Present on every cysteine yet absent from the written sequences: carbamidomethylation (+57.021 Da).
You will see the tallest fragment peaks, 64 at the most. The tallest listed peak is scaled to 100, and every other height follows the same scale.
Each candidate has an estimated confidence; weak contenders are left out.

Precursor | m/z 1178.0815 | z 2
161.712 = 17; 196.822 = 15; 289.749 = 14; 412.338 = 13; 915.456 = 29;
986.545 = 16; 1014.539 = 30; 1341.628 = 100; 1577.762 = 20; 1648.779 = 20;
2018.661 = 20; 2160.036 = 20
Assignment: VPPLQGDAHVPTNVNFYEMAR
Estimated confidence: tentative
Observed mass: 2354.148 Da
Peak assignments: 915.456 (b9), 986.545 (a10), 1014.539 (b10), 1341.628 (y11), 1577.762 (y13), 1648.779 (y14)

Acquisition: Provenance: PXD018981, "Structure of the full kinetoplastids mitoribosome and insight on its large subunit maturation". Species listed for the study: Leishmania tarentolae and Trypanosoma cruzi cruzi. Enzymatic digestion was performed using trypsin. What were the spectra measured on? Q Exactive.